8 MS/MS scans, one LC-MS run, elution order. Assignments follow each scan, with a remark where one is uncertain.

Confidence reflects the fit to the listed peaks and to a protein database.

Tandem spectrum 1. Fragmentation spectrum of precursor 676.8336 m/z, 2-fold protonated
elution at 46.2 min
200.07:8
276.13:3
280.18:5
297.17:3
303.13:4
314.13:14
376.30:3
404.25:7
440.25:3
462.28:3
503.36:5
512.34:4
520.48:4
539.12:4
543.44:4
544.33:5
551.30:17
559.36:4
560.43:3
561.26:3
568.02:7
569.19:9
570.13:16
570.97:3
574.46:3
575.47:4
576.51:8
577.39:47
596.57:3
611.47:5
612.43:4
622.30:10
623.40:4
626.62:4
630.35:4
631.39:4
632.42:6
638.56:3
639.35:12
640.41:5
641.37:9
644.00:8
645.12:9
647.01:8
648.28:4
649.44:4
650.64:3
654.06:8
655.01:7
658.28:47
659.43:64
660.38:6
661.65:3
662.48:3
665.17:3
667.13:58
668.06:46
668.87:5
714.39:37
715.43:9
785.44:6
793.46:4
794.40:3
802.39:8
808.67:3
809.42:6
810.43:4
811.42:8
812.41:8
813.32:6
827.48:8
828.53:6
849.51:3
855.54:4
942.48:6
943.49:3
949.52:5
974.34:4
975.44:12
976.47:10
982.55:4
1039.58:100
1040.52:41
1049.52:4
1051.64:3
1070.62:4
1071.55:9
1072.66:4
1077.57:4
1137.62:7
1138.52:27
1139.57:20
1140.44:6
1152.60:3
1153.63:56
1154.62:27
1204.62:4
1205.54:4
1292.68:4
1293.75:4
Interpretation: AQNPDIYFQTR
Chance of being right: 99%
Alternative assignments: none
Modified residues: none
Protein match: Pyruvate:ferredoxin oxidoreductase (pfo, Q183B6)
Annotation:
| m/z | ion |
|---|---|
| 276.13 | y2 +TR |
| 404.25 | y3 +Q |
| 551.30 | y4 +F |
| 714.39 | y5 +Y |
| 827.48 | y6 +I |
| 942.48 | y7 +D |
| 1039.58 | y8 +P |
| 1153.63 | y9 +N |
| 577.39 | y9^2 |
| 641.37 | y10^2 +Q |
| 200.07 | b2 +AQ |
| 314.13 | b3 +N |
| 639.35 | b6 +PDI |
| 802.39 | b7 +Y |
| 949.52 | b8 +F |
| 1077.57 | b9 +Q |
| 809.42 | y6-18 |
| 297.17 | b3-17 |
| 622.30 | b6-17 |
| 785.44 | b7-17 |
| 1049.52 | a9 |
| 623.40 | b6-17 M+1 |
| 640.41 | b6 M+1 |
| 715.43 | y5 M+1 |
| 943.49 | y7 M+1 |
| 1040.52 | y8 M+1 |
| 1154.62 | y9 M+1 |

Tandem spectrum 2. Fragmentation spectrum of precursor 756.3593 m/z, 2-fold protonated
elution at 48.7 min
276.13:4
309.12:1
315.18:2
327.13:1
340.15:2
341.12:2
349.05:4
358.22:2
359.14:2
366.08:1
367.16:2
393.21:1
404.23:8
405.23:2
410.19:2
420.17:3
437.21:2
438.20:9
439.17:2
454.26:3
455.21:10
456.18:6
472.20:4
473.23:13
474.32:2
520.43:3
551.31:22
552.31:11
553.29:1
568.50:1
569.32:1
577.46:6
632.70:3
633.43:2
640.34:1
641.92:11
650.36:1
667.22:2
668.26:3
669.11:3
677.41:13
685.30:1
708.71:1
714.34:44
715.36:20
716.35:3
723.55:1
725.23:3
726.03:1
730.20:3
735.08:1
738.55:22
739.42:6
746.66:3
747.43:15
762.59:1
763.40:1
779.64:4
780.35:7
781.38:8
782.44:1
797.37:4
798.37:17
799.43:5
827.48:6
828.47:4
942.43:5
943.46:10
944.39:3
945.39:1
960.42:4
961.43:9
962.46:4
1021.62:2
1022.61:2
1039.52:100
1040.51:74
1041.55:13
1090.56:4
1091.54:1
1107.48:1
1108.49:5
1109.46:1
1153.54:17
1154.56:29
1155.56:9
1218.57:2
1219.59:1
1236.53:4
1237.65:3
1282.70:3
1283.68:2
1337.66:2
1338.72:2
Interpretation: GTAQN(deam)PDIYFQTR
Chance of being right: 90%
Alternative assignments: GTAQ(deam)NPDIYFQTR, 10%
Localization is not certain.
Modified residues: deamidation on N5
Protein match: Pyruvate:ferredoxin oxidoreductase (pfo, Q183B6)
Annotation (first sequence):
| m/z | ion |
|---|---|
| 276.13 | y2 +TR |
| 404.23 | y3 +Q |
| 551.31 | y4 +F |
| 714.34 | y5 +Y |
| 827.48 | y6 +I |
| 942.43 | y7 +D |
| 1039.52 | y8 +P |
| 520.43 | y8^2 |
| 1154.56 | y9 +N(deam) |
| 1282.70 | y10 +Q |
| 641.92 | y10^2 |
| 677.41 | y11^2 +A |
| 473.23 | b5 |
| 685.30 | b7 +PD |
| 798.37 | b8 +I |
| 961.43 | b9 +Y |
| 1108.49 | b10 +F |
| 1236.53 | b11 +Q |
| 1337.66 | b12 +T |
| 341.12 | b4-17 |
| 455.21 | b5-18 |
| 668.26 | b7-17 |
| 780.35 | b8-18 |
| 781.38 | b8-17 |
| 943.46 | b9-18 |
| 1090.56 | b10-18 |
| 747.43 | p-18^2 |
| 405.23 | y3 M+1 |
| 474.32 | b5 M+1 |
| 715.36 | y5 M+1 |
| 782.44 | b8-17 M+1 |
| 799.43 | b8 M+1 |
| 828.47 | y6 M+1 |
| 962.46 | b9 M+1 |
| 1040.51 | y8 M+1 |
| 1109.46 | b10 M+1 |
| 1155.56 | y9 M+1 |
| 1237.65 | b11 M+1 |
| 1283.68 | y10 M+1 |

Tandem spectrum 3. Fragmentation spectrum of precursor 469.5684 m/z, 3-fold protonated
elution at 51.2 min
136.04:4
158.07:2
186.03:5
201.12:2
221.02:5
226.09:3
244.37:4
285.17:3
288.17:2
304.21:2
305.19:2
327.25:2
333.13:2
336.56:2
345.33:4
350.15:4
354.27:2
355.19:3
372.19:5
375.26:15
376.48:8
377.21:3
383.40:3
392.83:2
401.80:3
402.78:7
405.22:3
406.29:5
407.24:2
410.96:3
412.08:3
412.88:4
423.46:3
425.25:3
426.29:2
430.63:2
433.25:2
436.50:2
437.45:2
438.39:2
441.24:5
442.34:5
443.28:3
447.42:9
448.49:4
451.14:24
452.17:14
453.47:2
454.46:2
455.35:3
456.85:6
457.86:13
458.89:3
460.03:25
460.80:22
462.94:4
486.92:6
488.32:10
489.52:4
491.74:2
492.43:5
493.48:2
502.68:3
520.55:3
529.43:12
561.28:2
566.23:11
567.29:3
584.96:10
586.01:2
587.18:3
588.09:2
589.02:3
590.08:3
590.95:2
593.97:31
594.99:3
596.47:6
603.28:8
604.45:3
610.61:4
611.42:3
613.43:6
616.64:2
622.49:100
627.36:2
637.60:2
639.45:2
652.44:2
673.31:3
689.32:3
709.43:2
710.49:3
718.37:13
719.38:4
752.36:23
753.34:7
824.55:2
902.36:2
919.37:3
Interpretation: YGENPKN(deam)DISIR
Chance of being right: 95%
Alternative assignments: none
Modified residues: deamidation on N7
Protein match: Alanine--tRNA ligase (alaS, Q18BE7)
Annotation:
| m/z | ion |
|---|---|
| 288.17 | y2 +IR |
| 375.26 | y3 +S |
| 488.32 | y4 +I |
| 603.28 | y5 +D |
| 718.37 | y6 +N(deam) |
| 529.43 | y9^2 +NPK |
| 593.97 | y10^2 +E |
| 622.49 | y11^2 +G |
| 221.02 | b2 +YG |
| 350.15 | b3 +E |
| 561.28 | b5 +NP |
| 689.32 | b6 +K |
| 919.37 | b8 +N(deam)D |
| 460.03 | b8^2 |
| 584.96 | y10-18^2 |
| 451.14 | b8-18^2 |
| 489.52 | y4 M+1 |
| 604.45 | y5 M+1 |
| 719.38 | y6 M+1 |

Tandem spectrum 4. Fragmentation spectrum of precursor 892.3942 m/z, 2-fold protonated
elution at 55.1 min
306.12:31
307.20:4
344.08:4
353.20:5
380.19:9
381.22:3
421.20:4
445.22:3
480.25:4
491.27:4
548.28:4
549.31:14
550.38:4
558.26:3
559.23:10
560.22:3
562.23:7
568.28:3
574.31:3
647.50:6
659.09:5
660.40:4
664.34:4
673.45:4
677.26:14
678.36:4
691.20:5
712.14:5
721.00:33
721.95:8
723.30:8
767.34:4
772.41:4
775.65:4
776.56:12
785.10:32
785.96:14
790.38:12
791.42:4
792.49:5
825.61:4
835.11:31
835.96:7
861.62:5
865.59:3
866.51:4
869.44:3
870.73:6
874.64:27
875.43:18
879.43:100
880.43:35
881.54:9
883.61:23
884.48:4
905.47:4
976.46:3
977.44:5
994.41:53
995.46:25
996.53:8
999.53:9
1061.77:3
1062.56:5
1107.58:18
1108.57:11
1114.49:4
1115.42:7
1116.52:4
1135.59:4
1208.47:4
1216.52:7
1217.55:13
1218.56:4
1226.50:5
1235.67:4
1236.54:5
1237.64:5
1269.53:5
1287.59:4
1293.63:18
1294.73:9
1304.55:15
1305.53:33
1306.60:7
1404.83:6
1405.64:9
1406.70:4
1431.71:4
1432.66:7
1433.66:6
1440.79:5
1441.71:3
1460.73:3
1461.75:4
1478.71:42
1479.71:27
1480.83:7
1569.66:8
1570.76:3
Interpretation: DVEFGELN(deam)SQDKDMR
Chance of being right: 98%
Alternative assignments: none
Modified residues: deamidation on N8
Protein match: Leucine--tRNA ligase (leuS, Q182K8)
Annotation:
| m/z | ion |
|---|---|
| 306.12 | y2 +MR |
| 421.20 | y3 +D |
| 549.31 | y4 +K |
| 664.34 | y5 +D |
| 792.49 | y6 +Q |
| 879.43 | y7 +S |
| 994.41 | y8 +N(deam) |
| 1107.58 | y9 +L |
| 1236.54 | y10 +E |
| 1293.63 | y11 +G |
| 1440.79 | y12 +F |
| 721.00 | y12^2 |
| 1569.66 | y13 +E |
| 835.11 | y14^2 +V |
| 344.08 | b3 +DVE |
| 491.27 | b4 +F |
| 548.28 | b5 +G |
| 677.26 | b6 +E |
| 790.38 | b7 +L |
| 905.47 | b8 +N(deam) |
| 1235.67 | b11 +SQD |
| 1478.71 | b13 +KD |
| 976.46 | y8-18 |
| 977.44 | y8-17 |
| 776.56 | y13-18^2 |
| 772.41 | b7-18 |
| 1217.55 | b11-18 |
| 1460.73 | b13-18 |
| 883.61 | p-18^2 |
| 550.38 | y4 M+1 |
| 678.36 | b6 M+1 |
| 791.42 | b7 M+1 |
| 880.43 | y7 M+1 |
| 995.46 | y8 M+1 |
| 1108.57 | y9 M+1 |
| 1237.64 | y10 M+1 |
| 1294.73 | y11 M+1 |
| 1441.71 | y12 M+1 |
| 1479.71 | b13 M+1 |
| 1570.76 | y13 M+1 |

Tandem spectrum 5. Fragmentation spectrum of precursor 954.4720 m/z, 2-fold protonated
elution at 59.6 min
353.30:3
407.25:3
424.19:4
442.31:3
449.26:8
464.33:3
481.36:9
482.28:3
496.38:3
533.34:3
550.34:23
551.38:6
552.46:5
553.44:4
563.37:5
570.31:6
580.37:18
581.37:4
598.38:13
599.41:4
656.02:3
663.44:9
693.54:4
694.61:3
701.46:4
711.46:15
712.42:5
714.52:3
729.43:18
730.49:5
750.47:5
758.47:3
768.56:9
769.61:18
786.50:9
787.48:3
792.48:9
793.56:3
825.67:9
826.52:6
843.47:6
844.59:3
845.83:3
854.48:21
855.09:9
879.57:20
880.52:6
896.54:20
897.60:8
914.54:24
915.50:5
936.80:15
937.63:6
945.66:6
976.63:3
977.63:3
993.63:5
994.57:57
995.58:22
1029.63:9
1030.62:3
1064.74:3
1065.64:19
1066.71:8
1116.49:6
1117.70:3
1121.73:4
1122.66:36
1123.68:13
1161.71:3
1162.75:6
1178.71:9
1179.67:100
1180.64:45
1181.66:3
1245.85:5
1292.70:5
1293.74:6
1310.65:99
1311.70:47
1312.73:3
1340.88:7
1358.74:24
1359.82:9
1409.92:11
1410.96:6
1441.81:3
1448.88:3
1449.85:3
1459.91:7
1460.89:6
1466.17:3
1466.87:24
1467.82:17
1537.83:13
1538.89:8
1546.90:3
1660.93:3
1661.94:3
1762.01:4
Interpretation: SLGLAGVMGGAN(deam)SEITSNTK
Chance of being right: 99%
Alternative assignments: none
Modified residues: deamidation on N12
Protein match: Phenylalanine--tRNA ligase beta subunit (pheT, Q189P6)
Annotation:
| m/z | ion |
|---|---|
| 449.26 | y4 |
| 550.34 | y5 +T |
| 663.44 | y6 +I |
| 792.48 | y7 +E |
| 879.57 | y8 +S |
| 994.57 | y9 +N(deam) |
| 1065.64 | y10 +A |
| 1122.66 | y11 +G |
| 1179.67 | y12 +G |
| 1310.65 | y13 +M |
| 656.02 | y13^2 |
| 1409.92 | y14 +V |
| 1466.87 | y15 +G |
| 1537.83 | y16 +A |
| 769.61 | y16^2 |
| 854.48 | y18^2 +GL |
| 442.31 | b5 |
| 598.38 | b7 +GV |
| 729.43 | b8 +M |
| 786.50 | b9 +G |
| 843.47 | b10 +G |
| 914.54 | b11 +A |
| 1029.63 | b12 +N(deam) |
| 1116.49 | b13 +S |
| 1358.74 | b15 +EI |
| 1459.91 | b16 +T |
| 1546.90 | b17 +S |
| 1660.93 | b18 +N |
| 1762.01 | b19 +T |
| 976.63 | y9-18 |
| 1161.71 | y12-18 |
| 1292.70 | y13-18 |
| 1293.74 | y13-17 |
| 1449.85 | y15-17 |
| 353.30 | b4-18 |
| 481.36 | b6-18 |
| 580.37 | b7-18 |
| 711.46 | b8-18 |
| 768.56 | b9-18 |
| 896.54 | b11-18 |
| 1340.88 | b15-18 |
| 1441.81 | b16-18 |
| 701.46 | a8 |
| 758.47 | a9 |
| 945.66 | p-18^2 |
| 482.28 | b6-18 M+1 |
| 551.38 | y5 M+1 |
| 581.37 | b7-18 M+1 |
| 599.41 | b7 M+1 |
| 730.49 | b8 M+1 |
| 787.48 | b9 M+1 |
| 793.56 | y7 M+1 |
| 844.59 | b10 M+1 |
| 880.52 | y8 M+1 |
| 897.60 | b11-18 M+1 |
| 915.50 | b11 M+1 |
| 995.58 | y9 M+1 |
| 1030.62 | b12 M+1 |
| 1066.71 | y10 M+1 |
| 1123.68 | y11 M+1 |
| 1180.64 | y12 M+1 |
| 1311.70 | y13 M+1 |
| 1359.82 | b15 M+1 |
| 1410.96 | y14 M+1 |
| 1460.89 | b16 M+1 |
| 1467.82 | y15 M+1 |
| 1538.89 | y16 M+1 |
| 1661.94 | b18 M+1 |

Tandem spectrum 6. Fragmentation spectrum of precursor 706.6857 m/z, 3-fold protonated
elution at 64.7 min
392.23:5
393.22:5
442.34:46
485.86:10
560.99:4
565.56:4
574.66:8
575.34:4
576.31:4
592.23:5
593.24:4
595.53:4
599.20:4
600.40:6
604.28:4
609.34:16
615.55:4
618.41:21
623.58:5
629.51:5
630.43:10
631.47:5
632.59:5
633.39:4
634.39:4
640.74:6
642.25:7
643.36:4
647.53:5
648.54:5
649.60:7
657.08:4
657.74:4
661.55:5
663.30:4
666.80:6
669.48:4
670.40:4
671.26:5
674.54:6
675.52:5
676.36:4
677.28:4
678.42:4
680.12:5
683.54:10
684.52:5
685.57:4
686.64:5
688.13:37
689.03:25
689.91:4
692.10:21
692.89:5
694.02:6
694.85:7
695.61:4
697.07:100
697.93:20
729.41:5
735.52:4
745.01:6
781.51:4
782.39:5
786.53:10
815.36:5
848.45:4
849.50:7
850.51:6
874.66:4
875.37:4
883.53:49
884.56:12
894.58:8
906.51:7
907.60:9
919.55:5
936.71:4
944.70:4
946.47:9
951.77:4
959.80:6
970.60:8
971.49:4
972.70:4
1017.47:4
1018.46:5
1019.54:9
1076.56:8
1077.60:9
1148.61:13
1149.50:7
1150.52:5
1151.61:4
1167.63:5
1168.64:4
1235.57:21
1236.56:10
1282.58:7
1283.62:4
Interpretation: VFTREN(deam)GDDLSPGVNELVR
Chance of being right: 65%
Alternative assignments: other, 35%
Annotation:
| m/z | ion |
|---|---|
| 630.43 | y5 |
| 729.41 | y6 +V |
| 786.53 | y7 +G |
| 883.53 | y8 +P |
| 442.34 | y8^2 |
| 970.60 | y9 +S |
| 485.86 | y9^2 |
| 1148.61 | b10 |
| 574.66 | b10^2 |
| 1235.57 | b11 +S |
| 618.41 | b11^2 |
| 609.34 | b11-18^2 |
| 631.47 | y5 M+1 |
| 884.56 | y8 M+1 |
| 971.49 | y9 M+1 |
| 1149.50 | b10 M+1 |
| 1236.56 | b11 M+1 |

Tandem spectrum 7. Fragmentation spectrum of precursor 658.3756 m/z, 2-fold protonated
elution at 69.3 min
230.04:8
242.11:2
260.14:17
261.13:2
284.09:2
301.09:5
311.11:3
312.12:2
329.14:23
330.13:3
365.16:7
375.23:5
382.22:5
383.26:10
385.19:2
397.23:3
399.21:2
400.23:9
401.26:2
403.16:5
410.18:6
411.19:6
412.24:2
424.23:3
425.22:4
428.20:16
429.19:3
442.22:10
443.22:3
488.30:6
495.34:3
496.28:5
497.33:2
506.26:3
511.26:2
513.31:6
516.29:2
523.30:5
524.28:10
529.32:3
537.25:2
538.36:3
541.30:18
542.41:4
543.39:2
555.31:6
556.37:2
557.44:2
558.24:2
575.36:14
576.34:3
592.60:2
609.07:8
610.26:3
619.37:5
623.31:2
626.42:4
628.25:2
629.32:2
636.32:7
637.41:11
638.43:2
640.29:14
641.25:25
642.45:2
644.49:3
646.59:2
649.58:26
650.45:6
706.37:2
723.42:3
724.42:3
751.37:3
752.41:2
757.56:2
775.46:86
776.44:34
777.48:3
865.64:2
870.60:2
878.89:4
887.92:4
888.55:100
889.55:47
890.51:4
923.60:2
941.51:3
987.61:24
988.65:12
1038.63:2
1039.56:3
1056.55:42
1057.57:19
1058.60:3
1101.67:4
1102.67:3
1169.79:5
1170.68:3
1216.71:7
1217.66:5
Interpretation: VN(deam)NVILSSLDIK
Chance of being right: 85%
Alternative assignments: VNN(deam)VILSSLDIK, 15%
Localization is not certain.
Modified residues: deamidation on N2
Protein match: Alanine--tRNA ligase (alaS, Q18BE7)
Annotation (first sequence):
| m/z | ion |
|---|---|
| 260.14 | y2 +IK |
| 375.23 | y3 +D |
| 488.30 | y4 +L |
| 575.36 | y5 +S |
| 775.46 | y7 +LS |
| 888.55 | y8 +I |
| 987.61 | y9 +V |
| 1101.67 | y10 +N |
| 1216.71 | y11 +N(deam) |
| 329.14 | b3 +VN(deam)N |
| 428.20 | b4 +V |
| 541.30 | b5 +I |
| 941.51 | b9 |
| 1056.55 | b10 +D |
| 1169.79 | b11 +I |
| 311.11 | b3-18 |
| 410.18 | b4-18 |
| 411.19 | b4-17 |
| 523.30 | b5-18 |
| 524.28 | b5-17 |
| 636.32 | b6-18 |
| 637.41 | b6-17 |
| 723.42 | b7-18 |
| 724.42 | b7-17 |
| 1038.63 | b10-18 |
| 1039.56 | b10-17 |
| 301.09 | a3 |
| 400.23 | a4 |
| 513.31 | a5 |
| 626.42 | a6 |
| 649.58 | p-18^2 |
| 412.24 | b4-17 M+1 |
| 429.19 | b4 M+1 |
| 542.41 | b5 M+1 |
| 576.34 | y5 M+1 |
| 638.43 | b6-17 M+1 |
| 776.44 | y7 M+1 |
| 889.55 | y8 M+1 |
| 988.65 | y9 M+1 |
| 1057.57 | b10 M+1 |
| 1102.67 | y10 M+1 |
| 1170.68 | b11 M+1 |
| 1217.66 | y11 M+1 |

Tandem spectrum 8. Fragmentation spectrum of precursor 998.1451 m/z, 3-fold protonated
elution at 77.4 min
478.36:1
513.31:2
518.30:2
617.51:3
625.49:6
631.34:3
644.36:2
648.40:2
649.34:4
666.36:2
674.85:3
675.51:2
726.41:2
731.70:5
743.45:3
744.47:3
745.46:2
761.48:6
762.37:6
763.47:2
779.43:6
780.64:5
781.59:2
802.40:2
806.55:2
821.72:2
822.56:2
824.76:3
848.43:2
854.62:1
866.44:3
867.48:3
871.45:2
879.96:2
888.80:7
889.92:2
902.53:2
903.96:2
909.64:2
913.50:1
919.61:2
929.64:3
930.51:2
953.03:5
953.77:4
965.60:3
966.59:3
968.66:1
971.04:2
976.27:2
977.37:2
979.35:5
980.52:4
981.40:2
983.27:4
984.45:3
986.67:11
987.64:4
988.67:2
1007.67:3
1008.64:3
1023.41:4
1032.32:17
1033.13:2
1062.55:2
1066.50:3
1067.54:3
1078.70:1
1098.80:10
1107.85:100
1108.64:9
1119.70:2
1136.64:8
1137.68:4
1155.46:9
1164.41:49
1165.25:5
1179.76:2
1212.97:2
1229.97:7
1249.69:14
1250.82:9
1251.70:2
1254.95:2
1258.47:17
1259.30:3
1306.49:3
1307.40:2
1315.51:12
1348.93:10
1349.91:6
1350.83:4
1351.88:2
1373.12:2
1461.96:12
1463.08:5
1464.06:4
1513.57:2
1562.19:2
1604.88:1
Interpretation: TFDNGMIC(triox)ASEQSVIVLENIYNEVKK
Chance of being right: 90%
Alternative assignments: none
Modified residues: trioxidation on C8
Protein match: Aldehyde-alcohol dehydrogenase (adhE1, Q184F6)
Annotation:
| m/z | ion |
|---|---|
| 617.51 | y5 |
| 1007.67 | y8 +NIY |
| 1136.64 | y9 +E |
| 1249.69 | y10 +L |
| 1348.93 | y11 +V |
| 1461.96 | y12 +I |
| 824.76 | y14^2 +SV |
| 888.80 | y15^2 +Q |
| 1032.32 | y18^2 +ASE |
| 1107.85 | y19^2 +C(triox) |
| 1164.41 | y20^2 +I |
| 1229.97 | y21^2 +M |
| 1258.47 | y22^2 +G |
| 1315.51 | y23^2 +N |
| 666.36 | b6 |
| 779.43 | b7 +I |
| 1155.46 | y20-18^2 |
| 649.34 | b6-17 |
| 761.48 | b7-18 |
| 1008.64 | y8 M+1 |
| 1137.68 | y9 M+1 |
| 1250.82 | y10 M+1 |
| 1349.91 | y11 M+1 |
| 1463.08 | y12 M+1 |

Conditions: Sample from Clostridioides difficile 630. Cytosolic protein from sonicated cells, 14N sample mixed 1:1 with 15N heavy standard, SDS-PAGE with 10 gel slices, in-gel trypsin digestion, iRT peptides; nanoLC C18 80 min gradient, LTQ Orbitrap Velos Pro, top-20 DDA. Sample details: strain: 630Δerm; material: cells; extract: cytosolic protein fraction; medium: brain heart infusion (BHI) complex medium; time: late exponential phase; internal standard: 15N-labelled cells grown on 15N-CDCM. Protein digestion was performed with trypsin. How were the spectra acquired? On LTQ Orbitrap Velos, using CID. MS2 resolution: low (0.5 m/z tolerance).